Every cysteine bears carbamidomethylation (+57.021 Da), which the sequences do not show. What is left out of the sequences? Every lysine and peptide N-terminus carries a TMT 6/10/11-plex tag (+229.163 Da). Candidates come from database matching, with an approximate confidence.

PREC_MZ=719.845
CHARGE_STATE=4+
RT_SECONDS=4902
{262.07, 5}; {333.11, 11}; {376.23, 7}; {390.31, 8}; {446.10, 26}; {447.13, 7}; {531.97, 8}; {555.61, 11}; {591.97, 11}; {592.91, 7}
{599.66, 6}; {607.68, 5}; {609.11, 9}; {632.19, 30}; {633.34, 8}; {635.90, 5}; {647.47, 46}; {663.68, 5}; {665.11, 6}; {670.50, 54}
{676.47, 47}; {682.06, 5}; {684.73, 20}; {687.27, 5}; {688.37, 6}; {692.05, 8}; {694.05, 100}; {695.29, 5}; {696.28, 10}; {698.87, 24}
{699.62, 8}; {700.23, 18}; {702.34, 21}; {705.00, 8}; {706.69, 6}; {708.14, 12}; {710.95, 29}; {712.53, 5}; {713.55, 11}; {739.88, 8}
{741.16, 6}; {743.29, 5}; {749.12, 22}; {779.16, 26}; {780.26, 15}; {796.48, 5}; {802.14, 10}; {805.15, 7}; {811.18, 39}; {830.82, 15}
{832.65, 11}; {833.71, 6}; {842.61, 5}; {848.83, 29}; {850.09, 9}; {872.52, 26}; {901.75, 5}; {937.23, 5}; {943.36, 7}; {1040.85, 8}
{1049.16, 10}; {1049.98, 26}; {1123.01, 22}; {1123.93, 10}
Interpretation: WLPDHLAAHCYACDSAFWLASR 0.99
Mods: only the fixed ones; Calculated mass: 2875.3526 Da; Share of listed intensity explained: 47%; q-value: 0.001; Protein match: Phosphatidylinositol-3,5-bisphosphate 3-phosphatase MTMR3 (Mtmr3, Q8K296)
Fragment assignments: 262.07: y2, 333.11: y3, 390.31: y6(2+), 446.10: y4, 447.13: y4 M+1, 555.61: b12(3+), 609.11: b13(3+), 632.19: y5, 633.34: y5 M+1, 635.90: b9(2+), 647.47: b14(3+), 676.47: b15(3+), 700.23: b16(3+), 741.16: b4, 749.12: b17(3+), 779.16: y6, 780.26: y6 M+1, 811.18: b18(3+), 832.65: b12(2+), 848.83: b19(3+), 872.52: y14(2+) or b20(3+), 937.23: y8, 943.36: y16(2+), 1049.16: b16(2+), 1123.01: b17(2+)

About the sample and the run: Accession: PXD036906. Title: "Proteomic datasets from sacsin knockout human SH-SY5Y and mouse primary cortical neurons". Sample organism: Mus musculus. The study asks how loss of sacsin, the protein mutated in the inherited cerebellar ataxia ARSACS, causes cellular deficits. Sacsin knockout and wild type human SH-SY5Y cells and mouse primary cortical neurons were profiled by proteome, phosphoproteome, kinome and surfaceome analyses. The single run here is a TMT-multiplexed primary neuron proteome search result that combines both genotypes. Protease used: trypsin. Fragmentation = CID. Fragment m/z values are accurate only to about 0.5.